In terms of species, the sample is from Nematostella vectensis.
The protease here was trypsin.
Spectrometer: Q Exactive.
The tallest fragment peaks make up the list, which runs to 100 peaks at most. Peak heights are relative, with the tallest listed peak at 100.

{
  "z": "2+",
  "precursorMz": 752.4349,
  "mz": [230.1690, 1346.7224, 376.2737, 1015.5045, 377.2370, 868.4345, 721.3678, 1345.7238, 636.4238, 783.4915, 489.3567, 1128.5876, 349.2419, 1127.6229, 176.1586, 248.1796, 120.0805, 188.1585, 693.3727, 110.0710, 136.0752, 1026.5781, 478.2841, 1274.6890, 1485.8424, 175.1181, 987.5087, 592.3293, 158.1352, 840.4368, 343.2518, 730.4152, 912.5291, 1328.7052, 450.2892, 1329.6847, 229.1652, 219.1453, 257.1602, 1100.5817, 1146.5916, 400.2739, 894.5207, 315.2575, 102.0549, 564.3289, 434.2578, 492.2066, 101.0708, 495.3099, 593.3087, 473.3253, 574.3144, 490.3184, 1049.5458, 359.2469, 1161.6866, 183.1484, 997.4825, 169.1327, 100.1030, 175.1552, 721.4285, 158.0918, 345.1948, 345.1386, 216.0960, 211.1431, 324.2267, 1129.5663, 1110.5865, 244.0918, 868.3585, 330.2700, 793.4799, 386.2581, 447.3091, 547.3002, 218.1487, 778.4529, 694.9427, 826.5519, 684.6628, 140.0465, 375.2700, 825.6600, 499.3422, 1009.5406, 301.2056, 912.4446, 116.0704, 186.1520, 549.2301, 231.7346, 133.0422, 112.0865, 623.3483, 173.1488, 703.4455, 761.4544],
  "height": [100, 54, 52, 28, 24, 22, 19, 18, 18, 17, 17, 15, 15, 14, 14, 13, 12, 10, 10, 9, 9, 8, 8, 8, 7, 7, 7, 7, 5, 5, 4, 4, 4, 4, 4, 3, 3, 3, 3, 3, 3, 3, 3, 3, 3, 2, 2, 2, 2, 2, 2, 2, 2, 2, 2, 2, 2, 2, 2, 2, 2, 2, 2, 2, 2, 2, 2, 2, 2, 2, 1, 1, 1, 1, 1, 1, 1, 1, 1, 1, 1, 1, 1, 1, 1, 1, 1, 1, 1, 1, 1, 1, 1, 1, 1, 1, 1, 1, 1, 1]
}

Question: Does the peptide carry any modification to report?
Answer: Yep: a TMT 6/10/11-plex tag on the N-terminus and a TMT 6/10/11-plex tag on K8.

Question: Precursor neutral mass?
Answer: It is 1502.855 Da, since (m/z − 1.00728) × 2 gives that value.

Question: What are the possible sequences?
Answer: [TMT6plex]-FTNEFFIK[TMT6plex]
Certainty: 99%

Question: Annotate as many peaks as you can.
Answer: 230.1690 -> whole tag, 376.2737 -> y1, 1015.5045 -> b6, 377.2370 -> b1, 868.4345 -> b5, 721.3678 -> b4, 636.4238 -> y3, 783.4915 -> y4, 489.3567 -> y2, 1128.5876 -> b7, 349.2419 -> a1, 1127.6229 -> y7, 120.0805 -> imm F, 693.3727 -> a4, 1026.5781 -> y6, 478.2841 -> b2, 987.5087 -> a6, 592.3293 -> b3, 840.4368 -> a5, 912.5291 -> y5, 450.2892 -> a2, 894.5207 -> y5-H2O, 102.0549 -> imm E, 564.3289 -> a3, 492.2066 -> int. TNEF, 574.3144 -> b3-H2O, 359.2469 -> y1-NH3, 345.1386 -> int. TNE, 216.0960 -> int. TN, 244.0918 -> int. NE, 1009.5406 -> y6-NH3

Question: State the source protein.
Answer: Palmitoyl-protein thioesterase 1 (NEMVEDRAFT_v1g187212, A7S9F2), residues 252 to 259.

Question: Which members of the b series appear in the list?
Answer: b1, b2, b3, b4, b5, b6 and b7.